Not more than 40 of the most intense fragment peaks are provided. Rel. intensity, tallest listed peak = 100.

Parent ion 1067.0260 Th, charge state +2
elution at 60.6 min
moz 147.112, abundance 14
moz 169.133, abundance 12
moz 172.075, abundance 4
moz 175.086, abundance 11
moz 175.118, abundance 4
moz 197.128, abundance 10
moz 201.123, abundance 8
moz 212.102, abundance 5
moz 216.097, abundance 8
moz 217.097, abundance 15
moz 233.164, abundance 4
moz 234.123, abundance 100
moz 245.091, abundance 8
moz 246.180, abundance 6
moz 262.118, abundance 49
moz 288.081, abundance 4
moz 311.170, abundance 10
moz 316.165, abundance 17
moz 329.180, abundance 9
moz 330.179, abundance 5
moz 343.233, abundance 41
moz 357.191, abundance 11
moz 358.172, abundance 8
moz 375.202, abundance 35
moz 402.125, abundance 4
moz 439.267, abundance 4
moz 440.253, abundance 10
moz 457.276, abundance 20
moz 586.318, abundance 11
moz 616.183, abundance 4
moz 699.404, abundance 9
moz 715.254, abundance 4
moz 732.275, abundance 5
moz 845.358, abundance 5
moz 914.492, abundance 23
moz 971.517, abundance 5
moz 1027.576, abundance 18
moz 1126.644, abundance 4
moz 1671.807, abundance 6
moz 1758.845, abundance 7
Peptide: NFLSGSD[+57.0215]DNVISQIENPVK
Confidence: 35%
Other candidates: NFLSGSDD[+57.0215]NVISQIENPVK (confidence 35%); none of these (confidence 30%)
The site of the modification is ambiguous.
Interpreted peaks, assuming the first:
moz 147.112, abundance 14, assignment y1+
moz 169.133, abundance 12, assignment int(PV-CO)
moz 172.075, abundance 4, assignment unassigned
moz 175.086, abundance 11, assignment unassigned
moz 175.118, abundance 4, assignment unassigned
moz 197.128, abundance 10, assignment int(PV)
moz 201.123, abundance 8, assignment int(LS)
moz 212.102, abundance 5, assignment int(NP)
moz 216.097, abundance 8, assignment int(SQ)
moz 217.097, abundance 15, assignment unassigned
moz 233.164, abundance 4, assignment unassigned
moz 234.123, abundance 100, assignment a2+
moz 245.091, abundance 8, assignment b2-NH3+
moz 246.180, abundance 6, assignment y2+
moz 262.118, abundance 49, assignment b2+
moz 288.081, abundance 4, assignment int(D[+57.0215]D)
moz 311.170, abundance 10, assignment int(NPV)
moz 316.165, abundance 17, assignment unassigned
moz 329.180, abundance 9, assignment int(ISQ)
moz 330.179, abundance 5, assignment unassigned
moz 343.233, abundance 41, assignment y3+
moz 357.191, abundance 11, assignment b3-H2O+
moz 358.172, abundance 8, assignment b3-NH3+
moz 375.202, abundance 35, assignment b3+
moz 402.125, abundance 4, assignment int(D[+57.0215]DN)
moz 439.267, abundance 4, assignment y4-H2O+
moz 440.253, abundance 10, assignment y4-NH3+
moz 457.276, abundance 20, assignment y4+
moz 586.318, abundance 11, assignment y5+
moz 616.183, abundance 4, assignment unassigned
moz 699.404, abundance 9, assignment y6+
moz 715.254, abundance 4, assignment unassigned
moz 732.275, abundance 5, assignment unassigned
moz 845.358, abundance 5, assignment unassigned
moz 914.492, abundance 23, assignment y8+
moz 971.517, abundance 5, assignment unassigned
moz 1027.576, abundance 18, assignment y9+
moz 1126.644, abundance 4, assignment y10+
moz 1671.807, abundance 6, assignment y15+
moz 1758.845, abundance 7, assignment y16+

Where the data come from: The digestion used trypsin. Ion dissociation was performed by HCD.